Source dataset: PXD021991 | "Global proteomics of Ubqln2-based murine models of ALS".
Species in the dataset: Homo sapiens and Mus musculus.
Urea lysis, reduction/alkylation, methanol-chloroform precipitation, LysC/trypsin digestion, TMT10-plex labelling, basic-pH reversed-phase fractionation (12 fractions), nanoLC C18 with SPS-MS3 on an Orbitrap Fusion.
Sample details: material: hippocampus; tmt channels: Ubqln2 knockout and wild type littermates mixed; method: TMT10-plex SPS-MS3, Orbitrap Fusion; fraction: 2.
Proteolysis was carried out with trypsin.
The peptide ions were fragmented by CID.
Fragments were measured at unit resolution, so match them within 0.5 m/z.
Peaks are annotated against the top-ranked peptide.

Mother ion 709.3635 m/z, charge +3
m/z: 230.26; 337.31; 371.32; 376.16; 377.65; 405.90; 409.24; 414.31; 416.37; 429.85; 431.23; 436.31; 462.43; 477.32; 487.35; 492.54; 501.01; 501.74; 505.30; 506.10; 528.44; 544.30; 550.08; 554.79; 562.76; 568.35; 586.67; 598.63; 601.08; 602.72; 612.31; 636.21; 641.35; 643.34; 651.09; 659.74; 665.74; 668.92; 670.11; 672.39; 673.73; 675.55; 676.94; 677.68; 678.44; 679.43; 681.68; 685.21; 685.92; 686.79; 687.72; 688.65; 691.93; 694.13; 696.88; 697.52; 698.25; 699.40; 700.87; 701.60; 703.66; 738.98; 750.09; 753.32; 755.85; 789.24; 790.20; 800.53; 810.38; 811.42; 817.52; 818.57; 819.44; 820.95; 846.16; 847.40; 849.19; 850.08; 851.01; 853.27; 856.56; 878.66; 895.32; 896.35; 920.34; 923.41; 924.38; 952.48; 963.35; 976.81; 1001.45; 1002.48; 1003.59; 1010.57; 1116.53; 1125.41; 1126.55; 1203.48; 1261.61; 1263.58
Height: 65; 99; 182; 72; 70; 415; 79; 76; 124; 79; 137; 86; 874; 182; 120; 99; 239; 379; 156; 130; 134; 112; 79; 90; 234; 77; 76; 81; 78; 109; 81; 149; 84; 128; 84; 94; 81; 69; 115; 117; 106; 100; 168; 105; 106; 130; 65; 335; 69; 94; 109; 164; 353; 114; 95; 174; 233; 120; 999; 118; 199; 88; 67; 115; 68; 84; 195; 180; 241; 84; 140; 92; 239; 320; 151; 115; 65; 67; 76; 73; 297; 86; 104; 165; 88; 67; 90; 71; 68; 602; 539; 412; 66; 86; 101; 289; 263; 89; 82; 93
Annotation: y3 +PVR 371.32, y7 817.52, y7++ 409.24, y9 +PS 1001.45, y10 +D 1116.53, y11 +S 1203.48, b2 +[TMT6plex]-AI 414.31, b3 +N 528.44, b5 +PQ 753.32, b6 +G 810.38, b6++ 405.90, b7 +L 923.41, b7++ 462.43, b8 +S 1010.57, b14++ 820.95, b15++ +D 878.66, b17++ +PV 976.81, y11++ or b10-H2O++ 602.72, b6 M+1 811.42, y7 M+1 818.57, y9 M+1 1002.48
Possible sequences:
* [TMT6plex]-AINPQGLSDPSPM[Oxidation]SDPVR [0.99]
Mods: a TMT 6/10/11-plex tag on the N-terminus and oxidation on M13 | Theoretical neutral mass: 2125.0677 Da | Matched intensity: 31% | Bonds covered: 11 of 17 | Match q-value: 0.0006